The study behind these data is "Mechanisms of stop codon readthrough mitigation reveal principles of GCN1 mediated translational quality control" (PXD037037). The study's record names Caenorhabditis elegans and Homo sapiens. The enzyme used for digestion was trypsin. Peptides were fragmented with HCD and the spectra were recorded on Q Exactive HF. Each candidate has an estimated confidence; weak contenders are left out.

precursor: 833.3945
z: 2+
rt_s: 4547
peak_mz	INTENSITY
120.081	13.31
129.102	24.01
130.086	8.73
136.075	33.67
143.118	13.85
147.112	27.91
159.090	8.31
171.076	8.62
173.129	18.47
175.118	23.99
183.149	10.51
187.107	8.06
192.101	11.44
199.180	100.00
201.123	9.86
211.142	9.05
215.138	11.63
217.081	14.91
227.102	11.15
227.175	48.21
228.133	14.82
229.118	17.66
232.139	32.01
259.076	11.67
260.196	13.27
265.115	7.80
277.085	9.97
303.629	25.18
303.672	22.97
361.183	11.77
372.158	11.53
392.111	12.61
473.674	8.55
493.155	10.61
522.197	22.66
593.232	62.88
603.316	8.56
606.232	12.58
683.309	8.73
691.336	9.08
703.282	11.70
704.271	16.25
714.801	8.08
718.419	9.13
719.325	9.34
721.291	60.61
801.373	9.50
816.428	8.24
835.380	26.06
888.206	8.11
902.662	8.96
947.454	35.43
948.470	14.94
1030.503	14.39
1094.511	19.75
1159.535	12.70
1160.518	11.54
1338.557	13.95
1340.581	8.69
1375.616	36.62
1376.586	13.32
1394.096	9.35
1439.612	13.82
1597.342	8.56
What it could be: no peptide assigned